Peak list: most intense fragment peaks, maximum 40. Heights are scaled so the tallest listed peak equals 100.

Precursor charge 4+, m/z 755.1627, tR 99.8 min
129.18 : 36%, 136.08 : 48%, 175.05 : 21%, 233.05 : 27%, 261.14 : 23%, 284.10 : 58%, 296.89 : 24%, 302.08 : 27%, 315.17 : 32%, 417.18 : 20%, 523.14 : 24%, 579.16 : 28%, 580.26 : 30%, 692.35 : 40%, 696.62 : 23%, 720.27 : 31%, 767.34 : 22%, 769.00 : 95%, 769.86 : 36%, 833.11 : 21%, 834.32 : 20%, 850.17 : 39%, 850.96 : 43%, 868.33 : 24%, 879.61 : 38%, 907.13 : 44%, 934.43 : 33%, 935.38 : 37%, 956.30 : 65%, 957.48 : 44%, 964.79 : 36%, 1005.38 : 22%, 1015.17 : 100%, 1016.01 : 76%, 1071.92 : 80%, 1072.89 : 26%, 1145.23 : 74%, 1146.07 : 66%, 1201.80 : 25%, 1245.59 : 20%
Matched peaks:
y1: 175.05
y3: 417.18
y9: 956.30
y13++: 720.27
y14++: 769.00
y15++: 850.17
y16++: 907.13
y17++: 964.79
y18++: 1015.17
y19++: 1071.92
y20++: 1145.23
y21++: 1201.80
y22++: 1245.59
b3: 302.08
b3-H2O: 284.10
immonium Y: 136.08
y9 isotope: 957.48
Top candidate: STLINSLFLTDLYPERVVPGAADKIER (99%)
Modified residues: none
Theoretical neutral mass: 3016.6233 Da
Mass error: -0.5 ppm
Residues the ladder does not order: S1-L3, I4-N5, E15-V18, P19-K24, I25-E26

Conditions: Sample from Xenopus laevis. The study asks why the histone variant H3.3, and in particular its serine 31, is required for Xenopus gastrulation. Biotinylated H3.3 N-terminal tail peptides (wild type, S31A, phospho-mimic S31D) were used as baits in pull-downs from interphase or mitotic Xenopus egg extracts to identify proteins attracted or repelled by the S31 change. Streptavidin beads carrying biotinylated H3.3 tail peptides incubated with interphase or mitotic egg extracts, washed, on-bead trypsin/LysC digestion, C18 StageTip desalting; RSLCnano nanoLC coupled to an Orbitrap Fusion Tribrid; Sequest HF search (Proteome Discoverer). The sample: material: egg extract; extract: biotinylated H3.3 N-terminal tail peptide pull-down, streptavidin beads. The peptides result from digestion with trypsin. Fragmentation method: HCD. Expect fragment mass errors of up to 0.5 m/z.